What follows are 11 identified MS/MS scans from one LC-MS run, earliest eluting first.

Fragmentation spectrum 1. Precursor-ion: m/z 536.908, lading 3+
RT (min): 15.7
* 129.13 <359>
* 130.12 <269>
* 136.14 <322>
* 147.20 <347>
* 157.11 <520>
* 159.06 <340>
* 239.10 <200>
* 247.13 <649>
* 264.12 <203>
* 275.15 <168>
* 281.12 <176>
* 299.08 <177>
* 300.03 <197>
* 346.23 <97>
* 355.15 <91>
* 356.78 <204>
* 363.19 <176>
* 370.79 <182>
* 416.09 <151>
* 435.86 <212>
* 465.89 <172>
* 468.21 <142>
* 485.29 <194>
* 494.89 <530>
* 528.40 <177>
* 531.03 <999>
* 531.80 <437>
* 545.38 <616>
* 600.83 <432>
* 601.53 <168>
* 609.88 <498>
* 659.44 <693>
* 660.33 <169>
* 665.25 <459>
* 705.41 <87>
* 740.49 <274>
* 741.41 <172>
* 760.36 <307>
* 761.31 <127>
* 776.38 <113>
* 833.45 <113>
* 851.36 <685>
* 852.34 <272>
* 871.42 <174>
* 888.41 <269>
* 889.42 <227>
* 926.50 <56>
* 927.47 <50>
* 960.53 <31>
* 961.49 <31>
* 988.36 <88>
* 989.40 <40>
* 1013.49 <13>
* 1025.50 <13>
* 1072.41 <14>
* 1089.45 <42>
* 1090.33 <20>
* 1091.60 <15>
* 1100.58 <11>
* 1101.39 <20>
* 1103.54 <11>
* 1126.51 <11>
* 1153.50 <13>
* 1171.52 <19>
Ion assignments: {"y1-H2O": 129.13, "imm(Y)": 136.14, "y1": 147.20, "imm(W)": 159.06, "a2": 264.12, "b2-NH3": 275.15, "y3-NH3": 346.23, "y3": 363.19, "b6-H2O++": 370.79, "y8++": 494.89, "parent-H2O+++": 531.03, "y9++": 545.38, "y10++": 609.88, "y11++": 659.44, "y6": 665.25, "y7": 851.36, "y7 iso1": 852.34, "b7-H2O": 926.50, "y8": 988.36, "y8 iso1": 989.40, "y9": 1089.45, "y9 iso1": 1090.33}
Peptide candidates: {"QYVETHWCAQSEK": "strong, 90%"}

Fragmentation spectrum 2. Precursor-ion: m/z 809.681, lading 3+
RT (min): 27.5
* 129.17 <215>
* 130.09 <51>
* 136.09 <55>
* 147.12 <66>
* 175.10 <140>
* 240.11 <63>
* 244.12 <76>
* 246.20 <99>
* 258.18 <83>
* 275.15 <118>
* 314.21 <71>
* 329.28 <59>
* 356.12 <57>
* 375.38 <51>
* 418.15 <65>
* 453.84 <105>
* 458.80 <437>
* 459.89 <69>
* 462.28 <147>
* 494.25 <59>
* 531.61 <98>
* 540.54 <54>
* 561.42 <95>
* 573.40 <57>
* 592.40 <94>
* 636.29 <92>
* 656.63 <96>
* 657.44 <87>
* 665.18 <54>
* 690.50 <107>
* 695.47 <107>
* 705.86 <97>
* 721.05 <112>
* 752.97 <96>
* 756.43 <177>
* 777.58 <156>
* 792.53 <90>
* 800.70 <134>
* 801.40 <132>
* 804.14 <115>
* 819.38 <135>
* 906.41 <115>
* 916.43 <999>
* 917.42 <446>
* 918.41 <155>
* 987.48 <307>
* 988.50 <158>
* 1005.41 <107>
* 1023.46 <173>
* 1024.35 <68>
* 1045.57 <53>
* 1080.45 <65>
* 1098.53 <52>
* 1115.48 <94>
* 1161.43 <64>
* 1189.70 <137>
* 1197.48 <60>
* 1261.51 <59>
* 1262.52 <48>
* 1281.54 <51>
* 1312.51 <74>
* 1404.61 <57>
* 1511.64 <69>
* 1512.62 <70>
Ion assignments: {"y1": 175.10, "y2": 246.20, "b2": 275.15, "y8++": 458.80, "y4": 462.28, "y9++": 494.25, "y5": 561.42, "b11++": 592.40, "y6": 690.50, "b13++": 721.05, "b14++": 756.43, "y7-H2O": 801.40, "y7": 819.38, "b8-H2O": 906.41, "y8": 916.43, "y8 iso1": 917.42, "y9": 987.48, "y9 iso1": 988.50, "b9-H2O": 1005.41, "b9": 1023.46, "b9 iso1": 1024.35, "b10": 1080.45, "y10-NH3": 1098.53, "y10": 1115.48, "b12": 1312.51, "y13": 1404.61, "b14": 1511.64, "b14 iso1": 1512.62}
Peptide candidates: {"HHSWSDSSVGCEQAPEEVSEAR": "strong, 90%"}

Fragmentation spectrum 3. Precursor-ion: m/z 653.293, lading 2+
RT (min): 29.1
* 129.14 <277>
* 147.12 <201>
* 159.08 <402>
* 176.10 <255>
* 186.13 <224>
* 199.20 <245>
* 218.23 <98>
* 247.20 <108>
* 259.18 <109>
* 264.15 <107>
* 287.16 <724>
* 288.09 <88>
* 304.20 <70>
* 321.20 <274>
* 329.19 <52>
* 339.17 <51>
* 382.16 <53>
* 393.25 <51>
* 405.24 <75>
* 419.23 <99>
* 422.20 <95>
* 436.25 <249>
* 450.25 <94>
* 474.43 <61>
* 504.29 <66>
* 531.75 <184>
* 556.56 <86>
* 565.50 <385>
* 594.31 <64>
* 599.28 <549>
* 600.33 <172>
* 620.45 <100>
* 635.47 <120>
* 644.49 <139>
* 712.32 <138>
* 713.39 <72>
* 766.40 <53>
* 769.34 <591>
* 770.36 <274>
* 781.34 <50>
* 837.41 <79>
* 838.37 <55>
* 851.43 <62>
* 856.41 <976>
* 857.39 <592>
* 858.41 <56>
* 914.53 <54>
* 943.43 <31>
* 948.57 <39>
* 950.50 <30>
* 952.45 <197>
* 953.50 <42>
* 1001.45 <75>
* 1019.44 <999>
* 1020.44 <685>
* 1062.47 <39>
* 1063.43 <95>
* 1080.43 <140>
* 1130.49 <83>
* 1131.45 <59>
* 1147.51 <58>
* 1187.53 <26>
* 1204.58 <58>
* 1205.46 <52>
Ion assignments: {"y1-H2O": 129.14, "y1": 147.12, "b2": 159.08, "y2": 218.23, "a3": 259.18, "b3": 287.16, "y3-NH3": 304.20, "y3": 321.20, "y4-NH3": 419.23, "a4": 422.20, "y4": 436.25, "b4": 450.25, "y10-H2O++": 565.50, "b6": 594.31, "y5": 599.28, "y5 iso1": 600.33, "parent-H2O++": 644.49, "y6": 712.32, "y6 iso1": 713.39, "y7": 769.34, "y7 iso1": 770.36, "y8": 856.41, "y8 iso1": 857.39, "y9-H2O": 1001.45, "y9": 1019.44, "y9 iso1": 1020.44, "y10-NH3": 1130.49, "y10": 1147.51, "y11-NH3": 1187.53, "y11": 1204.58, "y11 iso1": 1205.46}
Peptide candidates: {"TGQYSGIYDCAK": "strong, 90%"}

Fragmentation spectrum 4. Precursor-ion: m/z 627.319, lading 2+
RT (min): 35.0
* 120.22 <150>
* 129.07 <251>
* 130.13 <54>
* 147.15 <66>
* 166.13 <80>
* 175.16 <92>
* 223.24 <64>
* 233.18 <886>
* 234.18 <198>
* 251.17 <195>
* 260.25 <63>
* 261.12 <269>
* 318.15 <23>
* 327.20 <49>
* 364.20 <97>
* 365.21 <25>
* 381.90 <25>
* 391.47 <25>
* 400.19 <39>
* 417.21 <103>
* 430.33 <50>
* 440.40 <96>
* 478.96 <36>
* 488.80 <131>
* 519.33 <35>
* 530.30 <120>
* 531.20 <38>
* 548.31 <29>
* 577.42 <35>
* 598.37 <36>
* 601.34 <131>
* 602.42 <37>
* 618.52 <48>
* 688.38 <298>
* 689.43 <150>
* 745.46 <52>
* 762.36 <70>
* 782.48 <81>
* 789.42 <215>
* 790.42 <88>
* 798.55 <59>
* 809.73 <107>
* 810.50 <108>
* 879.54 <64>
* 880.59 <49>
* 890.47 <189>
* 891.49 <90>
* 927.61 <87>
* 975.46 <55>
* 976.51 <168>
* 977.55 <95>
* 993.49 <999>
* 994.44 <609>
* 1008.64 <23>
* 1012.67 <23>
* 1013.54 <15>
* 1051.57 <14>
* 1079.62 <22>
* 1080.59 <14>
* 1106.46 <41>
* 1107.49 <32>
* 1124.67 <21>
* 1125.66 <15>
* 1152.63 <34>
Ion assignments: {"y1": 175.16, "a2": 233.18, "b2": 261.12, "b3": 364.20, "b3 iso1": 365.21, "y3-NH3": 400.19, "y3": 417.21, "y4": 530.30, "y4 iso1": 531.20, "b5-H2O": 548.31, "y5": 601.34, "y5 iso1": 602.42, "y6": 688.38, "y6 iso1": 689.43, "y7": 789.42, "y7 iso1": 790.42, "y8": 890.47, "y8 iso1": 891.49, "y9-H2O": 975.46, "y9-NH3": 976.51, "y9-NH3 iso1": 977.55, "y9": 993.49, "y9 iso1": 994.44, "a10": 1051.57, "b10": 1079.62, "b10 iso1": 1080.59, "y10": 1106.46, "y10 iso1": 1107.49}
Peptide candidates: {"FICTTSAIQNR": "strong, 90%"}

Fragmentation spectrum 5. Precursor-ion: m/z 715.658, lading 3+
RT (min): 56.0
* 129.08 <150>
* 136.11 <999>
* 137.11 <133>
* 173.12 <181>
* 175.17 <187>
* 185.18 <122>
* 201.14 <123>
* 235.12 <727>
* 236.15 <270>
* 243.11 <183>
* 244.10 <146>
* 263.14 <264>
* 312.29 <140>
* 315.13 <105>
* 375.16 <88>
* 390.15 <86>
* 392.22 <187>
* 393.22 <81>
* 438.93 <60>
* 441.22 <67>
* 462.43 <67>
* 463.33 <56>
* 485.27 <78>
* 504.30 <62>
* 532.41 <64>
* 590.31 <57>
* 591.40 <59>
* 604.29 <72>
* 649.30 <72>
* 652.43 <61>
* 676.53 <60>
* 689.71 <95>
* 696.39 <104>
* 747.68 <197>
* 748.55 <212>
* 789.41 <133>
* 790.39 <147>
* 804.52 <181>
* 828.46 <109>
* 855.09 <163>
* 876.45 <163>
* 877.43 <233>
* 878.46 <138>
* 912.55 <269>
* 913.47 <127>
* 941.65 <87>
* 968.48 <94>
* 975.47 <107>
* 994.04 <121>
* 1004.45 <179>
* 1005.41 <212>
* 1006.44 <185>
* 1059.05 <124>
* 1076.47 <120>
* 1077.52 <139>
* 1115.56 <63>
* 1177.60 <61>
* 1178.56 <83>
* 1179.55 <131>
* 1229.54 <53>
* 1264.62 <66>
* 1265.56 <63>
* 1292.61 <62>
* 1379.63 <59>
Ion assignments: {"imm(Y)": 136.11, "y1": 175.17, "y9++": 504.30, "b10-H2O++": 532.41, "y11++": 590.31, "y6": 649.30, "y13++": 696.39, "y14++": 747.68, "y15++": 804.52, "y16++": 855.09, "y17++": 912.55, "b18-H2O++": 941.65, "y18++": 994.04, "y11": 1179.55, "y12": 1292.61}
Peptide candidates: {"ASYDTLCVLDGDKDSVNCAR": "strong, 90%"}

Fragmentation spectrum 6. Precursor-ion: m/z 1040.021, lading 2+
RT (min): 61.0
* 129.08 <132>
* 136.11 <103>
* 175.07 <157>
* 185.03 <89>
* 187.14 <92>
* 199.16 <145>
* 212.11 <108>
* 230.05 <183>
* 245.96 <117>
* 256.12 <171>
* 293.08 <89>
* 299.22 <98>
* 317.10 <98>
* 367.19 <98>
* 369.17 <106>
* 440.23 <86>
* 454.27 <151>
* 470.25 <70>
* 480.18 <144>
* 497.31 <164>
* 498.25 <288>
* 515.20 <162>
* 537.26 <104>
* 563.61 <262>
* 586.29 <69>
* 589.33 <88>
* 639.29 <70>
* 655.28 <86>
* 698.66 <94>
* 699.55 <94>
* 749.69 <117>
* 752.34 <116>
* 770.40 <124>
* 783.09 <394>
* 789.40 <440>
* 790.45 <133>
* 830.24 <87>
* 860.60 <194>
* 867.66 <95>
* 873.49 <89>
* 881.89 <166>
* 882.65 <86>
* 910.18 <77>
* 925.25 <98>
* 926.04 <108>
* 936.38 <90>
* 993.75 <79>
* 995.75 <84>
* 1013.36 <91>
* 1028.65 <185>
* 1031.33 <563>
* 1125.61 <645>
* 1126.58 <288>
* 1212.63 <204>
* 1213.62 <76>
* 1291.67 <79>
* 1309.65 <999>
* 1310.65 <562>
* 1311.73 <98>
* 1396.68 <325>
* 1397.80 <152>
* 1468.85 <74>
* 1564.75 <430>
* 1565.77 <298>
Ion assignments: {"y1": 175.07, "b2-H2O": 212.11, "b2": 230.05, "b3-H2O": 299.22, "b3": 317.10, "b5-H2O": 497.31, "b5-NH3": 498.25, "b5": 515.20, "y5": 589.33, "a7 or y13++": 655.28, "b8-H2O": 752.34, "b8": 770.40, "y16++": 783.09, "y7": 789.40, "y7 iso1": 790.45, "y18++": 881.89, "b10-H2O": 936.38, "y10": 1028.65, "parent-H2O++": 1031.33, "y11": 1125.61, "y11 iso1": 1126.58, "y12": 1212.63, "y12 iso1": 1213.62, "y13-H2O": 1291.67, "y13": 1309.65, "y13 iso1": 1310.65, "y14": 1396.68, "y14 iso1": 1397.80, "y16": 1564.75, "y16 iso1": 1565.77}
Peptide candidates: {"QTSPTPASPSPPAAPCPFVAR": "strong, 90%"}

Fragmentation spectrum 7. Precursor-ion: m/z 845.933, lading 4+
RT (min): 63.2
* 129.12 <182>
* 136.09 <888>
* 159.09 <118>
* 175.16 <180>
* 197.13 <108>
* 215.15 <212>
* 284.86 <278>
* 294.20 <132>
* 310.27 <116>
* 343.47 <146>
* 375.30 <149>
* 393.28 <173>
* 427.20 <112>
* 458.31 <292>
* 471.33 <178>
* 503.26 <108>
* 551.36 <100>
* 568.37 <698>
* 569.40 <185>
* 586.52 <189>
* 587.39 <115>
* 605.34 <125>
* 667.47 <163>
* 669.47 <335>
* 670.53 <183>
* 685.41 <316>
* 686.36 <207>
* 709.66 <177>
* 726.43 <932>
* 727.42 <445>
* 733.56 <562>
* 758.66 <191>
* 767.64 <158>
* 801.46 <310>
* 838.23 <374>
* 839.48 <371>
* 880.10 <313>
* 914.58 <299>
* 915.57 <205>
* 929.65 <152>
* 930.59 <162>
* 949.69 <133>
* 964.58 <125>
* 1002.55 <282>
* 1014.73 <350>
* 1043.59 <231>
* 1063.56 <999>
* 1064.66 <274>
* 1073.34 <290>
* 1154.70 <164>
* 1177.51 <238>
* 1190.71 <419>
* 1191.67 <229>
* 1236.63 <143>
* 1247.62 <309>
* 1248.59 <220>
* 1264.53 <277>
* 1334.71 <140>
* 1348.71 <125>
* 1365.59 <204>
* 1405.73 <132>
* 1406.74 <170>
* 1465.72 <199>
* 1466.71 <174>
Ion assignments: {"imm(Y)": 136.09, "y1": 175.16, "y5++": 284.86, "y4": 471.33, "y5-NH3": 551.36, "y5": 568.37, "y5 iso1": 569.40, "y6": 669.47, "y6 iso1": 670.53, "y7": 726.43, "y7 iso1": 727.42, "b15++": 733.56, "y8": 839.48, "b18++": 880.10, "b19++": 929.65, "y18-H2O++": 949.69, "y9": 1002.55, "b21-H2O++": 1014.73, "b22++": 1073.34, "b23++": 1154.70, "y11": 1236.63, "b15": 1465.72, "b15 iso1": 1466.71}
Peptide candidates: {"LHYVHSTPGGSGSANPPVVSTVYAYIGTPPAQR": "strong, 90%"}
Modifications: none
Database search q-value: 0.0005
Residues whose order the peaks leave open: L1-N15, P16-V18, S20-V22, P30-Q32

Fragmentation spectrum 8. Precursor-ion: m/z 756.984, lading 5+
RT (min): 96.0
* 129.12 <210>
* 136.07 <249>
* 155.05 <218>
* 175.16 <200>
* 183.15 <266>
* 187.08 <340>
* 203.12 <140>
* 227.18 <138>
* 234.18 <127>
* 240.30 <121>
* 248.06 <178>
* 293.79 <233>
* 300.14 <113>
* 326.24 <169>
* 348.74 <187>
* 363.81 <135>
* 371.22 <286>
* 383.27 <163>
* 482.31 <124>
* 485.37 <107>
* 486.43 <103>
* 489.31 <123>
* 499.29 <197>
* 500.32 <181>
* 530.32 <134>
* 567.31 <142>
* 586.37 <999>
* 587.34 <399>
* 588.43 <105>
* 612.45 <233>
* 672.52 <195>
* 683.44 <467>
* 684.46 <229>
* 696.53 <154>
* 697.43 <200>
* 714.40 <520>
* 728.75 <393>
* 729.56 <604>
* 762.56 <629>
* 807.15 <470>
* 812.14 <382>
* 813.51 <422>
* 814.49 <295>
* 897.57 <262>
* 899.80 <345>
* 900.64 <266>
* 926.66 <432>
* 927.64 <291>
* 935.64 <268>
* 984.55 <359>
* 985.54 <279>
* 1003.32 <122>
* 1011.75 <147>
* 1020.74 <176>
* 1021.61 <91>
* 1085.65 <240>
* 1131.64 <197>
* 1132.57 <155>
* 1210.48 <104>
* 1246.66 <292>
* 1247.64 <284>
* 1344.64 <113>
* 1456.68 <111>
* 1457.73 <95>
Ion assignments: {"y1-H2O": 129.12, "a2": 175.16, "b2": 203.12, "y2": 234.18, "y3": 371.22, "y4": 499.29, "b5": 567.31, "y5": 612.45, "y19+++": 672.52, "y6": 683.44, "y6 iso1": 684.46, "b14++": 762.56, "y15++": 807.15, "b15++": 812.14, "y8": 897.57, "b18-H2O++": 926.66, "b18++": 935.64, "y9": 984.55, "y9 iso1": 985.54, "b20-H2O++": 1011.75, "b20++": 1020.74, "y10": 1131.64, "y10 iso1": 1132.57, "b11": 1210.48, "y11": 1246.66, "y11 iso1": 1247.64, "y13": 1456.68, "y13 iso1": 1457.73}
Peptide candidates: {"MAINHTGEKEVLEAVGSCLGEVGPIDFSTIAIQHSK": "strong, 90%"}

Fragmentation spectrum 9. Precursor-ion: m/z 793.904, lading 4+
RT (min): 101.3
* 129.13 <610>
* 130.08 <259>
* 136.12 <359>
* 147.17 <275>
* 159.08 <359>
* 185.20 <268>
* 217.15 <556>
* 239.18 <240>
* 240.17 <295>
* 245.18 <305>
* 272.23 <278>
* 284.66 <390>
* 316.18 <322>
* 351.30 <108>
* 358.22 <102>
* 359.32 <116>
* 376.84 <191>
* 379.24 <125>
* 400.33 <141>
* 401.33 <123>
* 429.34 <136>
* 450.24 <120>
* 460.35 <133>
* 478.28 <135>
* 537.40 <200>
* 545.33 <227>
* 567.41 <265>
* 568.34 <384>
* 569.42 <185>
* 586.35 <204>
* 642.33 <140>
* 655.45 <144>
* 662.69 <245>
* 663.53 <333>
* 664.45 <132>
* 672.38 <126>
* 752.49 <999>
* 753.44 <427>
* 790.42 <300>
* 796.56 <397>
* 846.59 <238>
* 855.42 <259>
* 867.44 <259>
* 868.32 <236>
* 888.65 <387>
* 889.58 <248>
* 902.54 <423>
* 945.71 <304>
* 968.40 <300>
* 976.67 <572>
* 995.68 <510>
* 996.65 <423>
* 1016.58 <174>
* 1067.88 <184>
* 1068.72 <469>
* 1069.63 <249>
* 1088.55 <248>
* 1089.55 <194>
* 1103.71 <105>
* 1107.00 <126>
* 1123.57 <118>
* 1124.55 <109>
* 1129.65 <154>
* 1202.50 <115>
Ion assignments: {"imm(Y)": 136.12, "y2": 272.23, "y8++": 376.84, "b4": 379.24, "y4": 400.33, "b5-H2O": 460.35, "b5": 478.28, "y6": 568.34, "y6 iso1": 569.42, "y7": 655.45, "y8": 752.49, "y8 iso1": 753.44, "y9": 867.44, "y10": 995.68, "b22-H2O++": 1016.58, "y11": 1123.57}
Peptide candidates: {"SGAYVALTLLGSSPSSMGISGLQQDPSPAGAPR": "strong, 90%"}
Modifications: none
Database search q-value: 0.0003
Residues whose order the peaks leave open: S1-Y4, A6-L22, P28-A29, G30-A31, P32-R33

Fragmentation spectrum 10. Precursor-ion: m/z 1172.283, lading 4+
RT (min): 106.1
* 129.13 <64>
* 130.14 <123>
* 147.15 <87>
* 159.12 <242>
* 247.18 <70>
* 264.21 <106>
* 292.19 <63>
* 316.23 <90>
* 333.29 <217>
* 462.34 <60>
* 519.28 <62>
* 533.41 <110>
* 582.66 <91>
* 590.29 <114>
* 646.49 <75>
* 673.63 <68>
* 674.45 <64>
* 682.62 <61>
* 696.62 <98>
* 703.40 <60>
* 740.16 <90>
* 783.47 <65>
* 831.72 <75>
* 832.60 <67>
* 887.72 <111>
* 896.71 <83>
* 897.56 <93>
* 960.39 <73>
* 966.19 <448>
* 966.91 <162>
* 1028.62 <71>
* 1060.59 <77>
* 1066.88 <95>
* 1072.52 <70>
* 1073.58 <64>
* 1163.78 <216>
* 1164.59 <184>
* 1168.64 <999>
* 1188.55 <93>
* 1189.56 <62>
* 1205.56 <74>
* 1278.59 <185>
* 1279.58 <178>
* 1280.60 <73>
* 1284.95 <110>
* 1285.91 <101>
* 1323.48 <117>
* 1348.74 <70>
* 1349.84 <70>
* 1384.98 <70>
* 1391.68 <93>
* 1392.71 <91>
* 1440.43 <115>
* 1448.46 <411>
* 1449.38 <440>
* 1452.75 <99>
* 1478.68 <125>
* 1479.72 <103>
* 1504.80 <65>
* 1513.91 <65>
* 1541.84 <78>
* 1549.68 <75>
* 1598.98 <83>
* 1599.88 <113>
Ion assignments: {"y1-H2O": 129.13, "y1-NH3": 130.14, "y1": 147.15, "imm(W)": 159.12, "a2": 264.21, "b2": 292.19, "y2-NH3": 316.23, "y2": 333.29, "y3": 462.34, "b4-NH3": 519.28, "y4": 533.41, "y9++": 582.66, "b5-NH3": 590.29, "y5": 646.49, "b11++ or y11++": 696.62, "b6-NH3": 703.40, "y12++": 740.16, "y6": 783.47, "b15++ or y15++": 896.71, "y7": 897.56, "y24+++ or b24+++": 966.19, "y8": 1060.59, "b9-H2O": 1072.52, "y9": 1163.78, "y9 iso1": 1164.59, "b10-NH3": 1188.55, "b10-NH3 iso1": 1189.56, "b10": 1205.56, "y10": 1278.59, "y10 iso1": 1279.58, "y21++": 1284.95, "y11 or b11": 1391.68, "y24++ or b24++": 1448.46, "y12": 1478.68, "y12 iso1": 1479.72, "y13": 1549.68, "y27++": 1598.98}
Peptide candidates: {"QYDEALNKQDWVDGEPTEAEKDFWELASLDCYNHLAEWK": "strong, 90%"}

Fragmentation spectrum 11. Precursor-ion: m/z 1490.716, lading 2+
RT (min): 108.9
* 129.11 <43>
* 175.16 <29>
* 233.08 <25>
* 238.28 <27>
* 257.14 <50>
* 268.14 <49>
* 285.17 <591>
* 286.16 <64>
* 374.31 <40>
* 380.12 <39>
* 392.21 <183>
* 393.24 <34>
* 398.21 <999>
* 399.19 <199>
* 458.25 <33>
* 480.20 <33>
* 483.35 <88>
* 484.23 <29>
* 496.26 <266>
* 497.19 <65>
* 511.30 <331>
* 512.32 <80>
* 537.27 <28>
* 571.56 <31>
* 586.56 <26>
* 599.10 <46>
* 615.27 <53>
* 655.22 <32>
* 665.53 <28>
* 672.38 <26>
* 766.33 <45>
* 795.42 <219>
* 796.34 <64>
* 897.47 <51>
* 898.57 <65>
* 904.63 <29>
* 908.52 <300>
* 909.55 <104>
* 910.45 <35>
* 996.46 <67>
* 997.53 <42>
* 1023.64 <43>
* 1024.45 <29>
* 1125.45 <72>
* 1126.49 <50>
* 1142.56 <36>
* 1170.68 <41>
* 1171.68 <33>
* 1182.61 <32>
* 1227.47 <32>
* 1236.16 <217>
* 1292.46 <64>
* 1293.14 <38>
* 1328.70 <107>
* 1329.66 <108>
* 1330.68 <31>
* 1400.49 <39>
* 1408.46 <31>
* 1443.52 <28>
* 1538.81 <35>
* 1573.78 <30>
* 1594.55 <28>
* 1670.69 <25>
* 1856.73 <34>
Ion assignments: {"y1": 175.16, "a2": 257.14, "b2-NH3": 268.14, "b2": 285.17, "b3-H2O": 380.12, "b3": 398.21, "b3 iso1": 399.19, "a4": 483.35, "b4": 511.30, "b4 iso1": 512.32, "b7": 766.33, "y6": 795.42, "y6 iso1": 796.34, "b8": 897.47, "y7": 908.52, "y7 iso1": 909.55, "b9": 996.46, "b9 iso1": 997.53, "y8": 1023.64, "y8 iso1": 1024.45, "b10": 1125.45, "b10 iso1": 1126.49, "y9": 1170.68, "y9 iso1": 1171.68, "b11": 1182.61, "y11": 1328.70, "y11 iso1": 1329.66}
Peptide candidates: {"FHLLPGTMVEGPEEDGTFDLPFQFTR": "very strong, 99%"}
Modifications: none
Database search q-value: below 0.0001
Residues whose order the peaks leave open: F1-H2, P5-T7, P12-D15, G16-T17, P21-T25

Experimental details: Species of origin: Homo sapiens. The study asks whether the two splice isoforms of CDC42, the ubiquitous (CDC42u) and the brain isoform (CDC42b), bind different partners. GFP-tagged constitutively active forms of each isoform, and a GFP-only control, were expressed in HEK cells and pulled down with GFP-Trap beads. Co-precipitated proteins were identified by LC-MS/MS with 4 replicates per condition. Sample details: strain: HEK; material: cell lysate; extract: GFP-Trap immunoprecipitation, on-bead trypsin/LysC digest; time: 2 days after transfection. Cleaved with trypsin. Mass spectrometer Orbitrap Fusion, fragmentation HCD. Fragment m/z values are accurate only to about 0.5.